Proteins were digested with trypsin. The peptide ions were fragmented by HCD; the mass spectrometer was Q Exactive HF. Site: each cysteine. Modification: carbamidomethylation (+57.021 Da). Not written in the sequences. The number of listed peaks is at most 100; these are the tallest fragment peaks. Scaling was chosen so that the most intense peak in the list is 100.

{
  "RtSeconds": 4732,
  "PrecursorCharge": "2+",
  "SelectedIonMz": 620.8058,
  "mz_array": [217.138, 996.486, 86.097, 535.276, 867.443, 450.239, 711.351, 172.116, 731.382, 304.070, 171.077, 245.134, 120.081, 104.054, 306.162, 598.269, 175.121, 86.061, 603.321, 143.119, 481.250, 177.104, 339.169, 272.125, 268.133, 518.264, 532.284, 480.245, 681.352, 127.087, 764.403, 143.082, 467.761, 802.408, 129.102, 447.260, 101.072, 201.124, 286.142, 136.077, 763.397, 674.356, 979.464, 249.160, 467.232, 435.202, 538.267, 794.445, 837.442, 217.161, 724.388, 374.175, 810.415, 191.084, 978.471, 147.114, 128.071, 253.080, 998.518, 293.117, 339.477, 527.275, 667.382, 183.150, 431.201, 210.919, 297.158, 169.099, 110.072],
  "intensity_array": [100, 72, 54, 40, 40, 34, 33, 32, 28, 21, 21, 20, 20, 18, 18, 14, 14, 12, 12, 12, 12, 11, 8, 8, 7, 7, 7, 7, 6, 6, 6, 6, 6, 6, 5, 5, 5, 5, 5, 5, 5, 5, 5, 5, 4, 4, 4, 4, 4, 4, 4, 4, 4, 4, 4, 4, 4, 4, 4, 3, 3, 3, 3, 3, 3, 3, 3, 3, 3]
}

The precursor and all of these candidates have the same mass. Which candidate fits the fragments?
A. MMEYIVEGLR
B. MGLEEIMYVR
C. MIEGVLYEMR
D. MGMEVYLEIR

C: MIEGVLYEMR. Count the b and y ions that match: 1 for A, 3 for B, 11 for C and 1 for D.

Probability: 99%
Identified fragments: immonium L/I = 86.097, immonium M = 104.054, immonium Y = 136.077, y1+ = 175.121, a2+ = 217.138, b2+ = 245.134, EGV-H2O internal = 268.133, EGV internal = 286.142, YE internal = 293.117, y2+ = 306.162, b3+ = 374.175, b4+ = 431.201, y3+ = 435.202, y4+ = 598.269, y5+ = 711.351, y6+ = 810.415, y7+ = 867.443, y8-H2O+ = 978.471, y8-NH3+ = 979.464, y8+ = 996.486